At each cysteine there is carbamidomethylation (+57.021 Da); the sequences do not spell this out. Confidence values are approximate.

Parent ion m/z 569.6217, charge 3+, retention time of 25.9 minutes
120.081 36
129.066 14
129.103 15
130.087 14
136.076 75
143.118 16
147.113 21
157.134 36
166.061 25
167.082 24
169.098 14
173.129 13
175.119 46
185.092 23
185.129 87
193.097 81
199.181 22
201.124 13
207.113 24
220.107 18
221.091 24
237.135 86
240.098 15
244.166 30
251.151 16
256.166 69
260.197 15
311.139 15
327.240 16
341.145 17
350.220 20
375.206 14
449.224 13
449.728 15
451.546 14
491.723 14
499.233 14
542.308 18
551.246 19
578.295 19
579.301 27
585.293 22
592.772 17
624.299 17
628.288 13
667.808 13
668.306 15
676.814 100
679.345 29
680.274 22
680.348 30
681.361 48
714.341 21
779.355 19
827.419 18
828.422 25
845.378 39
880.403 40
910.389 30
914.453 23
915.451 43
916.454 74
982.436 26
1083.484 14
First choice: LAAVPATTHMEHLCR
Confidence: secure
Runners-up: none
Molecular formula: C72H119N23O21S2 | Error: +2.4 ppm | Intensity explained: 30% | Residues the ladder does not order: L1-A2, H12-C14
Peak labels:
676.814 → y11(2+)
185.129 → b2
256.166 → b3
175.119 → y1
845.378 → y6
157.134 → a2
982.436 → y7
585.293 → y4
714.341 → y5
592.772 → y9(2+)
668.306 → y11-NH3(2+)
491.723 → y7(2+)
1083.484 → y8
667.808 → y11-H2O(2+)
628.288 → y10(2+)

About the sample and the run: The digesting enzyme was trypsin. Fragmentation | HCD.